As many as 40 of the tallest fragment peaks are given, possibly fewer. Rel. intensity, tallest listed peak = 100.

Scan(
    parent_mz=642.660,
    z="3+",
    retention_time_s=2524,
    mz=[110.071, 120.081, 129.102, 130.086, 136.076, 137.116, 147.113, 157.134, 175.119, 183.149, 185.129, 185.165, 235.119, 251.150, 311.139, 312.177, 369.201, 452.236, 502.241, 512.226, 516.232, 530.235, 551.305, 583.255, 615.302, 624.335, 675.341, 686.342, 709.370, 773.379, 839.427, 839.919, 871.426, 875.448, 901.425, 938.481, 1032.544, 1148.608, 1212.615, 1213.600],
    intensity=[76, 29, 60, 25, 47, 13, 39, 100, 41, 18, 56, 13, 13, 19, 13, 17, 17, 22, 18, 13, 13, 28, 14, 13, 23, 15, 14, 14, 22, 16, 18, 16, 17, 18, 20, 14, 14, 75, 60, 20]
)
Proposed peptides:
1. LATGFSHPLTQSAVM(+15.99)GHR (confident)
Molecular formula: C83H132N26O25S
Calculated mass: 1924.9578 Da
Backbone bonds with an ion: 11 of 17
Protein: Cytochrome b-245 chaperone 1 (CYBC1, Q9BQA9)
Location: 130-147
Neutral mass: 1924.958 Da
Order not fixed by the main ion series: L1-A2, T3-S6, P8-T10
Ions assigned:
175.119: y1+
312.177: y2+
369.201: y3+
516.232: y4+
615.302: y5+
686.342: y6+
773.379: y7+
901.425: y8+
1212.615: y11+
675.341: y12++
871.426: y16++
185.129: b2+
452.236: y4-CH4SO+
551.305: y5-CH4SO+
709.370: y7-CH4SO+
938.481: y9-CH4SO+
839.427: y16-CH4SO++
157.134: a2+
235.119: int. HP
110.071: Imm-H
120.081: Imm-F

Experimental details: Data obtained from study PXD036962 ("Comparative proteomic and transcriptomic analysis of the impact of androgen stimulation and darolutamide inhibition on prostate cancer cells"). Source organism: Homo sapiens. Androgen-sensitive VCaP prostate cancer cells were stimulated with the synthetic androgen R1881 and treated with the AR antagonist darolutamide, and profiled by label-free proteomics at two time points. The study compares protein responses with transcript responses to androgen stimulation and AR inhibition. Sample conditions: strain: VCaP; material: prostate cancer cell line. The proteins were cleaved with trypsin. Peptides were fragmented with HCD and the spectra were recorded on Q Exactive Plus.